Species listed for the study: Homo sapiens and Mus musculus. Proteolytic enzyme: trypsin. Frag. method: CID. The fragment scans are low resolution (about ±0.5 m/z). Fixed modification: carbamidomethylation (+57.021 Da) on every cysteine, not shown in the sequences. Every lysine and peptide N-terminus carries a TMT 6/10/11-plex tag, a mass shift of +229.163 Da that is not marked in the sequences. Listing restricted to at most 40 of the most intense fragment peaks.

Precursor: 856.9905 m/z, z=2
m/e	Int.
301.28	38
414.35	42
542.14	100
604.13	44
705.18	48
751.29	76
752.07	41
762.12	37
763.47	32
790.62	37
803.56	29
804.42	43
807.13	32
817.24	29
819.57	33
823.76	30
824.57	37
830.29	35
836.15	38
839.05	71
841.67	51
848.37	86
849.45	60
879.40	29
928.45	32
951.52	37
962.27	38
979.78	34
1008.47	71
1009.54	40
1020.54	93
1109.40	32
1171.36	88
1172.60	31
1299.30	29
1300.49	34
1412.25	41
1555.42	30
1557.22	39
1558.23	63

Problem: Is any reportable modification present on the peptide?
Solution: No, none to report.

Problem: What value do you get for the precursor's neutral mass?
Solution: Evaluating 2 × (m/z − 1.00728) gives 1711.966 Da.

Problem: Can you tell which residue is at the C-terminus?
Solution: Lysine, i.e. K.

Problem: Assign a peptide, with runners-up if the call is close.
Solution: ALQYGTVFGNGK
Est. probability: 99%
Alternatives: none found

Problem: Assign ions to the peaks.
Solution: b3 at 542.14, y9 at 1171.36, y5 at 751.29, y8 at 1008.47, b4 at 705.18, y4 at 604.13, b2 at 414.35, y8 M+1 at 1009.54, b7 at 962.27, y7 at 951.52, b5 at 762.12, b8 at 1109.40, y10 at 1299.30

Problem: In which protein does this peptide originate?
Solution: Phospholipid-transporting ATPase IA (Atp8a1, P70704, Mus musculus), residues 962 to 973.

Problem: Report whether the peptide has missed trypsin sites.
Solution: It has none.

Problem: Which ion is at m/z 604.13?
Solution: m/z 604.13 represents y4, namely the last 4 residues (GNGK), charge 1+.

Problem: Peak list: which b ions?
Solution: b2, b3, b4, b5, b7 and b8.